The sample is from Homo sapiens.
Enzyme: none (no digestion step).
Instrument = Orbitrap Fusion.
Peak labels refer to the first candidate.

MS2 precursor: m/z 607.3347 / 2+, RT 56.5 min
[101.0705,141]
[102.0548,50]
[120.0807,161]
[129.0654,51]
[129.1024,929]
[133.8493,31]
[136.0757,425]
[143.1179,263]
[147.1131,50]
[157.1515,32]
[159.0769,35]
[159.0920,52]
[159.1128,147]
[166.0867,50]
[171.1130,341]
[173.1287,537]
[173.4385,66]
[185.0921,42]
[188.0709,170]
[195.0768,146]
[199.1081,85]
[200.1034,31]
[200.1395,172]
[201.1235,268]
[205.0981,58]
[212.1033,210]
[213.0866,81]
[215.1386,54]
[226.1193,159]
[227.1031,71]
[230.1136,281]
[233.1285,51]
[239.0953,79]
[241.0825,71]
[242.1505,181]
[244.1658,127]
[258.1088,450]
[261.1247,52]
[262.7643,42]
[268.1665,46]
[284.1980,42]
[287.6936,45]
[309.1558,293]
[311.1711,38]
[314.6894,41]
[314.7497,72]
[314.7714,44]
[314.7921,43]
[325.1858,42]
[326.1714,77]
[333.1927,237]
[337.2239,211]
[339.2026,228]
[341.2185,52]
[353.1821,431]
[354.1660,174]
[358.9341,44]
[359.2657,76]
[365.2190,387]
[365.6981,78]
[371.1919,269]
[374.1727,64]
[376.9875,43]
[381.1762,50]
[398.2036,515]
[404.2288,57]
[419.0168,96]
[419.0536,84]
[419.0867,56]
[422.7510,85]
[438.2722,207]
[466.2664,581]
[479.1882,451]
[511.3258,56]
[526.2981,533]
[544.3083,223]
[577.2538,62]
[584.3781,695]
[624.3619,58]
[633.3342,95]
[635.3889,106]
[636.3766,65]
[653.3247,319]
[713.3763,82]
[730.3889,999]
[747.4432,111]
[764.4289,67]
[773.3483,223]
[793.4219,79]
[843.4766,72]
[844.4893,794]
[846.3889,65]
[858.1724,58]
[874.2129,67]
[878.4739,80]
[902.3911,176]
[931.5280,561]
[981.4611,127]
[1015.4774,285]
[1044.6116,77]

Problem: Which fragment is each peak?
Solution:
- 730.3889: y6
- 466.2664: b4-H2O
- 526.2981: int PTQAK
- 398.2036: int PTQA
- 258.1088: b2
- 353.1821: b3-H2O
- 230.1136: a2
- 371.1919: b3
- 333.1927: y2
- 354.1660: b3-NH3
- 101.0705: a1
- 633.3342: y5
- 365.6981: y6++
- 843.4766: y7
- 241.0825: b2-NH3
- 205.0981: y1
- 404.2288: y3
- 159.0920: imm W
- 102.0548: imm E

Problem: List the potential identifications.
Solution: QEIIPTQAKW, 0.99

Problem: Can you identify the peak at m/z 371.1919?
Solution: At m/z 371.1919: b3, corresponding to the first 3 residues (QEI), charge 1+.

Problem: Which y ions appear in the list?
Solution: y1, y2, y3, y5, y6 and y7.

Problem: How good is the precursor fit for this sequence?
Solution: Calculated m/z 607.3324 implies an error of +3.8 ppm.